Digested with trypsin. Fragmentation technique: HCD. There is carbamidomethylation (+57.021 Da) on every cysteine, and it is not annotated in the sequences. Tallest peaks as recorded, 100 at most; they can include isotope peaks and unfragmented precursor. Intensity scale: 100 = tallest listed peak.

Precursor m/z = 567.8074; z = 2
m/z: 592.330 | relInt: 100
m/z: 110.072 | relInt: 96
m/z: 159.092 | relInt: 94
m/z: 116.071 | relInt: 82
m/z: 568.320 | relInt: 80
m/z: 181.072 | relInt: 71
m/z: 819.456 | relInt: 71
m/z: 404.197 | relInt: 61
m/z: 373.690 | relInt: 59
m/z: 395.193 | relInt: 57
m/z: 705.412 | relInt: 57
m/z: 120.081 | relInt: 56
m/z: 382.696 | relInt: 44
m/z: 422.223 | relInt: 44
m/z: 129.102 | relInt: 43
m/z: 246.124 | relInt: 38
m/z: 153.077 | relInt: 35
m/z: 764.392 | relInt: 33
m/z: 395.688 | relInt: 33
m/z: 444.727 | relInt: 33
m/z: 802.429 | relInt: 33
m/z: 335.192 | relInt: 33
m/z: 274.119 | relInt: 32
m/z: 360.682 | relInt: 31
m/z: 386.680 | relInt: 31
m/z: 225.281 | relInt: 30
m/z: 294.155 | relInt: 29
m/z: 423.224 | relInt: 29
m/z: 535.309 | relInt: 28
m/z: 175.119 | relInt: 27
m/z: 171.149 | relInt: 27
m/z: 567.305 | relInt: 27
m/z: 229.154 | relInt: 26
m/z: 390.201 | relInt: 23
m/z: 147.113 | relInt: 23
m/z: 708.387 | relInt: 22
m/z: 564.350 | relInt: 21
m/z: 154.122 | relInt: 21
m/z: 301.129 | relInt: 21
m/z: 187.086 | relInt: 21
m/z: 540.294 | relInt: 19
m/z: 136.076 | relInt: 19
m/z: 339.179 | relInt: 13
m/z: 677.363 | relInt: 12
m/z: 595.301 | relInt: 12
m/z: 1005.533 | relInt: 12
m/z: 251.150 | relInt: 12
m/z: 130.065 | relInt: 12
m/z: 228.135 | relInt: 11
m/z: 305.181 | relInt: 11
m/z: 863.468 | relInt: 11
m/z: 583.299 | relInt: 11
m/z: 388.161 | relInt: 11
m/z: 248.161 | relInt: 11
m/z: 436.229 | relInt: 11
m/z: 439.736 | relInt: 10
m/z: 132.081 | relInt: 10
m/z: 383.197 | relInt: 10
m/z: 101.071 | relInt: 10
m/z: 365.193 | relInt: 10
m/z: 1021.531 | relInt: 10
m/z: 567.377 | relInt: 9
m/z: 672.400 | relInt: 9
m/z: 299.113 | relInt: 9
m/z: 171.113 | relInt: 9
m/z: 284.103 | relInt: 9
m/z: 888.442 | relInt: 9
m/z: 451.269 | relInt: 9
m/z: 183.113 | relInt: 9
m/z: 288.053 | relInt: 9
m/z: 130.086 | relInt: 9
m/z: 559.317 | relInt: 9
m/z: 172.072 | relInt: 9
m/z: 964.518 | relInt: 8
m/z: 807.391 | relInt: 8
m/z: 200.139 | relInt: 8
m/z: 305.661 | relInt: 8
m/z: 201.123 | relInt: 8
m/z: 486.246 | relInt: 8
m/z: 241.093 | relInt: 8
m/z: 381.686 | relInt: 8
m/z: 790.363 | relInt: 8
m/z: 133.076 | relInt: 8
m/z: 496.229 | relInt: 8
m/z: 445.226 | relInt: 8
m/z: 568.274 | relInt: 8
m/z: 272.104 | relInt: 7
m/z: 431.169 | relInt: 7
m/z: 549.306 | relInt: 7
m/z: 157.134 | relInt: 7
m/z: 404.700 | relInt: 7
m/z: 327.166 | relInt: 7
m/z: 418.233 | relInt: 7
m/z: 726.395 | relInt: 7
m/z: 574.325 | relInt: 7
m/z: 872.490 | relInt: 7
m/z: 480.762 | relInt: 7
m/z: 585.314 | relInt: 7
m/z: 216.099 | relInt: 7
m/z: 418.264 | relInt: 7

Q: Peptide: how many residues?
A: Its length is 10 residues.

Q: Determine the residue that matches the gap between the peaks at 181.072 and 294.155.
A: The separation is 113.083, consistent with leucine or isoleucine (L/I) at residue mass 113.084.

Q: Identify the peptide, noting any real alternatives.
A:
  [Carbamyl]-HIAAFHSVLP (85%)

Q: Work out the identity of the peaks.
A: imm(H) (110.07) | y_1 (116.07) | imm(F) (120.08) | a_1 (153.08) | b_1 (181.07) | y_2 (229.15) | b_2 (294.16) | b_6²⁺ (360.68) | b_3 (365.19) | b_7-H2O²⁺ (395.19) | b_7²⁺ (404.20) | b_7²⁺ 13C (404.70) | b_4 (436.23) | b_8-H2O²⁺ (444.73) | b_8-H2O²⁺ 13C (445.23) | b_5 (583.30) | b_7 (807.39) | b_8-H2O (888.44)

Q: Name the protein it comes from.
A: Protein SCO2 homolog, mitochondrial (Sco2, Q8VCL2), residues 246 to 255.